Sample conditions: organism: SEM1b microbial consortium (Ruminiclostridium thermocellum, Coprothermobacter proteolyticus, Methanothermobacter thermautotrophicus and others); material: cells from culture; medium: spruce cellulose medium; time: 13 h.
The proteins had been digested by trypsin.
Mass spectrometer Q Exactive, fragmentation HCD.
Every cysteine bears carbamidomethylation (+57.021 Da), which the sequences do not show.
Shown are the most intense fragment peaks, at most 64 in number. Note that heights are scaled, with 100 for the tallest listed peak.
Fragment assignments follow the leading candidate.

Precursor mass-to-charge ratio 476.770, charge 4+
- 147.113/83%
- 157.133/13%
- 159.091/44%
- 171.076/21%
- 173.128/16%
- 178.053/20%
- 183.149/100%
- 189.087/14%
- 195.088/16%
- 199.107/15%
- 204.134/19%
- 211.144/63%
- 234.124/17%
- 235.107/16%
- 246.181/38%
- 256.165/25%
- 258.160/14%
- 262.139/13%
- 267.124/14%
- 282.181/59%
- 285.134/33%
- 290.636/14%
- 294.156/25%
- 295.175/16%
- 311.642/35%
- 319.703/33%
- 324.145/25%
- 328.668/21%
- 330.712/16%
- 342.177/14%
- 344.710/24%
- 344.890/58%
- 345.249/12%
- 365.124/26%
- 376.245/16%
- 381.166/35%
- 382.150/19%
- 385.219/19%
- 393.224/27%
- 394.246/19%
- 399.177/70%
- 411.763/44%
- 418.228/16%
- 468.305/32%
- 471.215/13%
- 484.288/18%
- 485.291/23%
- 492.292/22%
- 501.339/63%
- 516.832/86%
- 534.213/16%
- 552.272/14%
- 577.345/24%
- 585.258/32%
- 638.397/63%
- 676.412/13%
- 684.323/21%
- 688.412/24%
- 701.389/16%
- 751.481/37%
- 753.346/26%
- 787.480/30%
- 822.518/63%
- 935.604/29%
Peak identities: 183.15 -> internal PL-CO; 516.83 -> y10++; 147.11 -> y1+; 399.18 -> b3+; 211.14 -> internal PL; 638.40 -> y6+; 822.52 -> y8+; 501.34 -> y5+; 282.18 -> internal PLA; 344.89 -> y10+++; 411.76 -> y8++; 159.09 -> Imm-W; 246.18 -> y2+; 751.48 -> y7+; 381.17 -> b3-H2O+; 319.70 -> y6++; 285.13 -> internal FH; 468.31 -> y9++; 585.26 -> b4+; 935.60 -> y9+; 393.22 -> internal HGVV; 753.35 -> b6-H2O+; 294.16 -> internal HGV; 256.17 -> internal GVV; 324.15 -> internal HW; 684.32 -> b5+; 171.08 -> internal ST-H2O; 382.15 -> b3-NH3+; 234.12 -> a2+; 195.09 -> internal HG; 173.13 -> y3++; 376.25 -> y7++; 199.11 -> internal TP; 189.09 -> internal ST; 471.22 -> internal FHW; 345.25 -> y3+
Putative peptide: NFHWVSTPLALHGVVVK
Match confidence: 99%
PTMs: none
Backbone bonds with an ion: 12 of 16
Source protein: M18 family aminopeptidase (lap, B5Y7J5)
Location: 129-145
Order not shown by the fragments: N1-H3, S6-T7, G13-V14